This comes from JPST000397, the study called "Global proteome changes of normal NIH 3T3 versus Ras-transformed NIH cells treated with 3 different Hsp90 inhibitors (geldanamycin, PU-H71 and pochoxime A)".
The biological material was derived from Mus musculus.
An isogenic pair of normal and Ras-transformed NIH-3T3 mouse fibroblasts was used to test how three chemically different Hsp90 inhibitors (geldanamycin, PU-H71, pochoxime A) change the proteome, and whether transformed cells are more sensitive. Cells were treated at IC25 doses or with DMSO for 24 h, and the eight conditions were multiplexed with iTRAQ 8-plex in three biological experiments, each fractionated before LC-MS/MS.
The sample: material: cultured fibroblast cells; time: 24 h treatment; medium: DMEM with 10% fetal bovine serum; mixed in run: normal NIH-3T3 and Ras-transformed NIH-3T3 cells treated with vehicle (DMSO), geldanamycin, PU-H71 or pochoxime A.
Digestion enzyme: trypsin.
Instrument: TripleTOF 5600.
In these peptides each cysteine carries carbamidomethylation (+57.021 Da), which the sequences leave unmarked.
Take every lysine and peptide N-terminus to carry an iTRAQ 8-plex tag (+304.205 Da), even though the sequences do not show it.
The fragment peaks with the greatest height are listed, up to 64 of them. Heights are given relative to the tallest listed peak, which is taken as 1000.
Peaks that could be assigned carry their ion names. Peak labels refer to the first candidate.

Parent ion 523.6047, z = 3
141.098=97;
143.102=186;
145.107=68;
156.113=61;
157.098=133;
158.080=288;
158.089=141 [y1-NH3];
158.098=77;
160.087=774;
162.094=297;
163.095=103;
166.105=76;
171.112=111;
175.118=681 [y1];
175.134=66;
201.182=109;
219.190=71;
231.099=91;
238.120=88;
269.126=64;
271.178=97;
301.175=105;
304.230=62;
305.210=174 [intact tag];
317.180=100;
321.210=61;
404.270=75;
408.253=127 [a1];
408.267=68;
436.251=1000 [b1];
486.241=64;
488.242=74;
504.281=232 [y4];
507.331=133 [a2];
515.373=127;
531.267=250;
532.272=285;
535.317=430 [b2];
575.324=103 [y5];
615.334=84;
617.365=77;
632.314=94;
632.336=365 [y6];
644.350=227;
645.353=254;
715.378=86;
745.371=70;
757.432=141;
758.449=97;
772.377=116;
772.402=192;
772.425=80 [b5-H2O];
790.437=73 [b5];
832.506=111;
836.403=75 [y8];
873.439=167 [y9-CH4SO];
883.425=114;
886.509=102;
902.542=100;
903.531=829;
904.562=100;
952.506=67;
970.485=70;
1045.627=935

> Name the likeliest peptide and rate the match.
MVPTGM[Oxidation]GASLER
How sure: confident

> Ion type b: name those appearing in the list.
b1, b2 and b5.